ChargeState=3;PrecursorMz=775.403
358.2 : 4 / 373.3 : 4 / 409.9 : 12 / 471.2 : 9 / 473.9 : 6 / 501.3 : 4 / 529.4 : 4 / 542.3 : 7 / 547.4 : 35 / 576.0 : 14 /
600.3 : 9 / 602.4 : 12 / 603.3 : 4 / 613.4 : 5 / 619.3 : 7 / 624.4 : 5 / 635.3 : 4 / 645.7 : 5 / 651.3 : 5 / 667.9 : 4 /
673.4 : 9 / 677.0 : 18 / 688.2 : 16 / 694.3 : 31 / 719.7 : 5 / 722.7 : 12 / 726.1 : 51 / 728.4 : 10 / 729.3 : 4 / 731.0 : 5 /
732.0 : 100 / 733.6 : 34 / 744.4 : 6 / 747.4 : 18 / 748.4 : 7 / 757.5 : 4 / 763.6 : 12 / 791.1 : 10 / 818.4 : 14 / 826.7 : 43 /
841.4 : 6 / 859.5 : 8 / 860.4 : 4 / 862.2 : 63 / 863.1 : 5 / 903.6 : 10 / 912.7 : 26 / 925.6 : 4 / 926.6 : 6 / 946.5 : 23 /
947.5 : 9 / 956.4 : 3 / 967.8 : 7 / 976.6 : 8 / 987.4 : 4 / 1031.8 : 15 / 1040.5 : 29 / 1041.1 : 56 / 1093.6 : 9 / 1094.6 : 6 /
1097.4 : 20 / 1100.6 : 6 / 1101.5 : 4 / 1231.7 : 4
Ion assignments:
y3 +QLL: 373.3
y5 +TQ: 602.4
y6 +A: 673.4
y7 +A: 744.4
y8 +D: 859.5
y12: 1231.7
b3 +[TMT6plex]-EVA: 529.4
b4 +A: 600.3
b5 +F: 747.4
b6 +A: 818.4
b6^2: 409.9
b7 +Q: 946.5
b8 +F: 1093.6
b8^2: 547.4
b9^2 +G: 576.0
b10^2 +S: 619.3
b11^2 +D: 677.0
b12^2 +L: 733.6
b13^2 +D: 791.1
b14^2 +A: 826.7
b15^2 +A: 862.2
b16^2 +T: 912.7
b17^2 +Q: 976.6
b18^2 +Q: 1040.5
b19^2 +L: 1097.4
y8-18: 841.4
b11-18^2: 667.9
b16-18^2: 903.6
b18-18^2: 1031.8
y5 M+1: 603.3
b5 M+1: 748.4
y8 M+1: 860.4
b7 M+1: 947.5
b8 M+1: 1094.6
Proposed peptides:
#1 [TMT6plex]-EVAAFAQFGSDLDAATQQLL, almost certain, 99%
Modified residues: a TMT 6/10/11-plex tag on the N-terminus; Elemental formula: C101[13C]4H163N24[15N]O34; Matched intensity: 56%; Precursor neutral mass: 2323.187 Da; Residues the ladder does not order: E1-A3

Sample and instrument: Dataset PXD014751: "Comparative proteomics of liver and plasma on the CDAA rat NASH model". The sample was sourced from Rattus norvegicus. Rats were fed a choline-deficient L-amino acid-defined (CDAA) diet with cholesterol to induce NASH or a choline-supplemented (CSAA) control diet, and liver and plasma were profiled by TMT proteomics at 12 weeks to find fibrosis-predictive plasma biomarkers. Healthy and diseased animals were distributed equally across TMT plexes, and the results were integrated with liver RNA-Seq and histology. Experimental condition: strain: Han Wistar (RjHan:WI); time: 12 weeks on diet; diet: CDAA and CSAA animals mixed in one TMT plex. Peptides were generated by digestion with trypsin. Fragmentation was carried out by CID, with Orbitrap Fusion Lumos as the instrument. Fragment m/z values are accurate only to about 0.5.